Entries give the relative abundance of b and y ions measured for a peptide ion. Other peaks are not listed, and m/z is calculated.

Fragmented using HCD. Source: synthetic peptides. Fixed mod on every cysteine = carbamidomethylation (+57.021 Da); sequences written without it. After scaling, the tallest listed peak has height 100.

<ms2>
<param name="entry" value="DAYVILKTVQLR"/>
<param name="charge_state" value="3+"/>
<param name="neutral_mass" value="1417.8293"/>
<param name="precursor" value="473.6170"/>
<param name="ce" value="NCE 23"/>
<mz_values>175.119 187.071 288.203 350.135 372.740 416.262 429.282 449.203 485.824 515.330 535.358 562.287 616.378 616.890 652.408 744.473 857.557</mz_values>
<intensity_values>2 19 1 16 8 5 15 6 61 2 74 2 9 100 4 4 2</intensity_values>
<label>"y1" "b2" "y2" "b3" "y6 2+" "y3" "y7 2+" "b4" "y8 2+" "y4" "y9 2+" "b5" "y5" "y10 2+" "y11 2+" "y6" "y7"</label>
</ms2>

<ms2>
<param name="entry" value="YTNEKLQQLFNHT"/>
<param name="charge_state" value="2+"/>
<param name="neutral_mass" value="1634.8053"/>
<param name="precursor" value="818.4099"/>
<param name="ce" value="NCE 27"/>
<mz_values>257.124 265.118 371.167 379.161 508.204 518.236 564.812 629.333 631.320 636.299 686.354 736.878 749.383 758.881 759.378 877.441 887.437 1000.521 1005.500 1118.584 1128.616 1265.652 1371.702 1379.695</mz_values>
<intensity_values>100 25 75 25 62 62 25 12 50 25 62 62 62 75 100 38 50 88 25 38 50 25 12 38</intensity_values>
<label>"y2" "b2" "y3" "b3" "b4" "y4" "y9 2+" "y10 2+" "y5" "b5" "y11 2+" "y12 2+" "b6" "b12 2+" "y6" "b7" "y7" "y8" "b8" "b9" "y9" "b10" "y11" "b11"</label>
</ms2>

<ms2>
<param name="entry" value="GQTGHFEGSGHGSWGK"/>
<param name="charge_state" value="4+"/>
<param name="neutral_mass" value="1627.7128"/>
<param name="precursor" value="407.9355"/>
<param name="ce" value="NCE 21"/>
<mz_values>147.113 186.087 204.134 336.167 364.677 383.509 429.195 436.704 448.202 481.885 501.225 534.267 574.760 643.289</mz_values>
<intensity_values>1 12 1 2 1 3 16 8 16 100 4 7 9 1</intensity_values>
<label>"y1" "b2" "y2" "y6 2+" "y7 2+" "y11 3+" "y12 3+" "y9 2+" "y13 3+" "y14 3+" "y10 2+" "y5" "y11 2+" "y12 2+"</label>
</ms2>

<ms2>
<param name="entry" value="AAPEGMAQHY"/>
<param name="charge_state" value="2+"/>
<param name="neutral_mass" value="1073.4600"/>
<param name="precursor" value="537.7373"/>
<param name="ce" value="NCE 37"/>
<mz_values>143.081 182.081 240.134 319.140 353.652 447.199 466.700 518.236 649.276 706.298 835.340 932.393</mz_values>
<intensity_values>11 11 2 100 2 7 29 18 7 63 47 9</intensity_values>
<label>"b2" "y1" "b3" "y2" "y6 2+" "y3" "y8 2+" "y4" "y5" "y6" "y7" "y8"</label>
</ms2>

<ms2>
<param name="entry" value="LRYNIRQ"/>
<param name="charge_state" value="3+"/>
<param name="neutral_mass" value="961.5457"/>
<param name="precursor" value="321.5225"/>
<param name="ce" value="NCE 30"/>
<mz_values>147.076 208.634 270.192 274.153 303.178 408.746 416.262 425.238 433.256 547.299 660.383 693.368</mz_values>
<intensity_values>20 1 71 2 100 5 46 48 24 52 6 5</intensity_values>
<label>"y1" "y3 2+" "b2" "b4 2+" "y2" "b6 2+" "y3" "y6 2+" "b3" "b4" "b5" "y5"</label>
</ms2>

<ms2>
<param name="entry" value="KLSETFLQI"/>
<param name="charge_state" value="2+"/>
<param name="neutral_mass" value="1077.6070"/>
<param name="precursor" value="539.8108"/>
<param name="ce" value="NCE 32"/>
<mz_values>132.102 242.186 260.160 329.218 410.234 458.261 559.309 706.377 819.461 947.520</mz_values>
<intensity_values>28 2 16 4 3 7 19 100 55 22</intensity_values>
<label>"y1" "b2" "y2" "b3" "b7 2+" "b4" "b5" "b6" "b7" "b8"</label>
</ms2>

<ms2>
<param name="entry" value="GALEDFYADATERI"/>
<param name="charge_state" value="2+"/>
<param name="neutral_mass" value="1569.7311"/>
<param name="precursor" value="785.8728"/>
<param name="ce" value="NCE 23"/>
<mz_values>242.150 288.203 371.193 417.246 486.219 518.293 589.330 633.288 665.302 704.357 720.326 721.844 775.394 796.351 867.388 938.458 982.415 1053.452 1085.526 1200.553 1329.596</mz_values>
<intensity_values>33 13 28 12 23 29 19 38 11 54 34 27 100 30 15 96 9 7 42 58 26</intensity_values>
<label>"b3" "y2" "b4" "y3" "b5" "y4" "y5" "b6" "y11 2+" "y6" "b13 2+" "y12 2+" "y7" "b7" "b8" "y8" "b9" "b10" "y9" "y10" "y11"</label>
</ms2>

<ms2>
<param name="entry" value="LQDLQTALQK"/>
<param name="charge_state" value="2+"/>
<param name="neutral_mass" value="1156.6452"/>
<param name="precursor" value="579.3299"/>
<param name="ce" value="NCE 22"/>
<mz_values>147.113 242.150 275.171 357.177 388.255 459.293 470.261 522.788 560.340 598.320 688.399 699.367 770.404 801.483 883.488 916.510 1011.547 1044.568</mz_values>
<intensity_values>9 75 7 25 7 8 9 24 21 6 22 2 4 14 3 100 4 3</intensity_values>
<label>"y1" "b2" "y2" "b3" "y3" "y4" "b4" "y9 2+" "y5" "b5" "y6" "b6" "b7" "y7" "b8" "y8" "b9" "y9"</label>
</ms2>

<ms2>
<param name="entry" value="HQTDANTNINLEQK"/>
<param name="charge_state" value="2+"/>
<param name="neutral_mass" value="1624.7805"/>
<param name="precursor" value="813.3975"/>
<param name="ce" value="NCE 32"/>
<mz_values>147.113 266.125 275.171 404.214 441.689 482.199 498.231 517.298 553.237 611.794 631.341 667.279 744.425 858.468 882.370 959.516 995.454 1073.559 1109.497 1144.596 1222.581 1259.623 1351.624 1360.670</mz_values>
<intensity_values>16 100 32 16 8 16 8 18 12 20 36 18 12 10 32 12 30 18 28 16 14 12 20 54</intensity_values>
<label>"y1" "b2" "y2" "y3" "b8 2+" "b4" "b9 2+" "y4" "b5" "b11 2+" "y5" "b6" "y6" "y7" "b8" "y8" "b9" "y9" "b10" "y10" "b11" "y11" "b12" "y12"</label>
</ms2>

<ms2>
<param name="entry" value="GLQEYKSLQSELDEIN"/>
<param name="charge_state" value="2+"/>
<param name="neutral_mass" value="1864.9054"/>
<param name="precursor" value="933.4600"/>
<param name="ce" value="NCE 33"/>
<mz_values>133.061 171.113 246.145 299.171 375.187 428.214 460.248 490.214 524.277 567.793 591.277 632.314 638.325 688.856 719.372 719.857 732.341 746.370 806.404 810.891 848.407 919.488 1047.547 1134.579 1263.622 1275.643 1376.706 1438.706 1491.733 1567.749 1620.775</mz_values>
<intensity_values>89 46 100 80 7 80 1 8 18 16 59 20 3 7 20 4 8 11 42 3 4 51 84 24 54 5 18 5 22 4 30</intensity_values>
<label>"y1" "b2" "y2" "b3" "y3" "b4" "b8 2+" "y4" "b9 2+" "b10 2+" "b5" "b11 2+" "y11 2+" "b12 2+" "b6" "y12 2+" "y6" "b13 2+" "b7" "b14 2+" "y14 2+" "b8" "b9" "b10" "b11" "y11" "b12" "y12" "b13" "y13" "b14"</label>
</ms2>

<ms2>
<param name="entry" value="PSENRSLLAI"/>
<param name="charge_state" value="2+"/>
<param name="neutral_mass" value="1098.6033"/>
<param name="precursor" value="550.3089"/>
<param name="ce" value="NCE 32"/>
<mz_values>132.102 185.092 203.139 292.643 314.135 316.223 336.159 392.701 449.243 484.762 671.311 672.440 784.395 786.483 897.479 915.526 968.516 1002.558</mz_values>
<intensity_values>43 14 47 7 3 3 25 76 53 22 17 3 100 19 72 34 42 86</intensity_values>
<label>"y1" "b2" "y2" "b5 2+" "b3" "y3" "b6 2+" "b7 2+" "b8 2+" "b9 2+" "b6" "y6" "b7" "y7" "b8" "y8" "b9" "y9"</label>
</ms2>